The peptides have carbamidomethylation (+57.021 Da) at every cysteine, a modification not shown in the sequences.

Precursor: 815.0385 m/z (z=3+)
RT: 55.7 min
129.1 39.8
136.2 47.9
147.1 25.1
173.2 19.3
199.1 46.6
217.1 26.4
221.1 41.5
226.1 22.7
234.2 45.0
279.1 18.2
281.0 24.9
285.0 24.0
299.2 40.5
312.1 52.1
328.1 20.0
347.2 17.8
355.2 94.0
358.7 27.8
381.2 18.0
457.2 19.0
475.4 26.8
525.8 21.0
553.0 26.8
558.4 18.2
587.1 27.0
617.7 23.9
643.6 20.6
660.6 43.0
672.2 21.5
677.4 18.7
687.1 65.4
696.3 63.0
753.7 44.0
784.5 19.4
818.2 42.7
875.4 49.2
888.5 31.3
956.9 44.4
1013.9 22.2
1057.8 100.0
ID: ESISDYNEDAAGFRPGGSDQLSK (almost certain, 99%)
Modifications: none | Monoisotopic mass: 2442.0935 Da | Precursor mass error: +0.1 ppm | Explained intensity: 49% | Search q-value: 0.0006 | Protein match: Xanthan lyase (FOXG_09561, A0A0J9VBN6) | Protein positions: 261-283 | Organism: Fusarium oxysporum | Precursor neutral mass: 2442.094 Da | Order not fixed by the main ion series: E1-S2, Y6-N7, A11-R14, P15-G17, S18-D19
Marked peaks: 129.1 y1-H2O; 136.2 Y immonium; 147.1 y1; 199.1 b2-H2O; 217.1 b2; 234.2 y2; 347.2 y3; 475.4 y4; 660.6 y13++; 677.4 y6; 696.3 y14++; 753.7 y15++; 818.2 y16++; 888.5 y9; 956.9 y18++; 1013.9 y19++; 1057.8 y20++

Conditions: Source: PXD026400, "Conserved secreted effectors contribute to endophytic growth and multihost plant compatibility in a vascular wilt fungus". The sample is from Fusarium oxysporum f. sp. lycopersici 4287. The sample: strain: 4287; extract: secreted proteins, 3 kDa cutoff concentrate, in-gel trypsin digest. The proteins were cleaved with trypsin. Mass spectrometer used: LTQ Orbitrap Elite. Fragment masses are of low resolution, good to about 0.5 m/z.